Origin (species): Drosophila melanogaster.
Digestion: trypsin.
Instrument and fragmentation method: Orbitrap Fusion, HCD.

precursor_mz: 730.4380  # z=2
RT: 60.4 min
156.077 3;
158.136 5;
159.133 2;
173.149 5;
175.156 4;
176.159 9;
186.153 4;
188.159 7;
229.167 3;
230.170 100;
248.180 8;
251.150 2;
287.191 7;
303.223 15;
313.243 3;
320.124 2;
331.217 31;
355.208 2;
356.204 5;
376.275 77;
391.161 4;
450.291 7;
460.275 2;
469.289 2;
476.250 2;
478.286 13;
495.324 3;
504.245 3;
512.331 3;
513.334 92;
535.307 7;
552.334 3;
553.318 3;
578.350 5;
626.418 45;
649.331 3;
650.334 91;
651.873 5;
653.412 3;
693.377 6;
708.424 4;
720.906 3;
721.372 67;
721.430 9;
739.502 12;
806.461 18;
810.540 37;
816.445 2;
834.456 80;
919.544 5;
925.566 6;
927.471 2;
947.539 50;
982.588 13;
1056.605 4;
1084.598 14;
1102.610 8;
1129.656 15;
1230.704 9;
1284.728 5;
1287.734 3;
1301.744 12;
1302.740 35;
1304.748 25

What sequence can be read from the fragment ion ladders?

The precursor sits at m/z 730.4380 with charge 2+, so the neutral mass is 1458.861 Da.

With water plus a proton (19.018) as the starting point, the y ladder from the C-terminus reads:
y1 376.275: +357.257 = K(+229.16)
y2 513.334: +137.059 = H
y3 626.418: +113.084 = L/I
y4 739.502: +113.084 = L/I
y5 810.540: +71.038 = A
y6 925.566: +115.026 = D
y7 982.588: +57.022 = G
y8 1129.656: +147.068 = F
Delta mass, final y ion to intact peptide (MH+): 330.21 = T with the terminal +229.16

The b ions, taken from the N-terminus, build up from a proton (1.007):
b1 331.217: +330.210 = T with the terminal +229.16
b2 478.286: +147.069 = F
b3 535.307: +57.021 = G
b4 650.334: +115.027 = D
b5 721.372: +71.038 = A
b6 834.456: +113.084 = L/I
b7 947.539: +113.083 = L/I
b8 1084.598: +137.059 = H
Step from the last b ion to MH+ less water: 357.26 = K(+229.16)

Record: peptide (tmt)-TFGDAIIHK(tmt), matched; mass 1458.860 Da, calculated. The masses do not tell L from I, so that choice is not read from the ladders.

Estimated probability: 99%
Labelled peaks: 230.17 is whole tag, 513.33 is y2, 650.33 is b4, 834.46 is b6, 376.28 is y1, 721.37 is b5, 947.54 is b7, 626.42 is y3, 810.54 is y5, 331.22 is b1, 806.46 is a6, 1129.66 is y8, 303.22 is a1, 1084.60 is b8, 982.59 is y7, 478.29 is b2, 739.50 is y4, 721.43 is prec-18(2+), 535.31 is b3, 450.29 is a2, 693.38 is a5, 925.57 is y6, 919.54 is a7, 1056.61 is a8, 391.16 is internal FGDA, 495.32 is y2-18, 320.12 is internal FGD, 816.45 is b6-18, 251.15 is internal IH, 460.28 is b2-18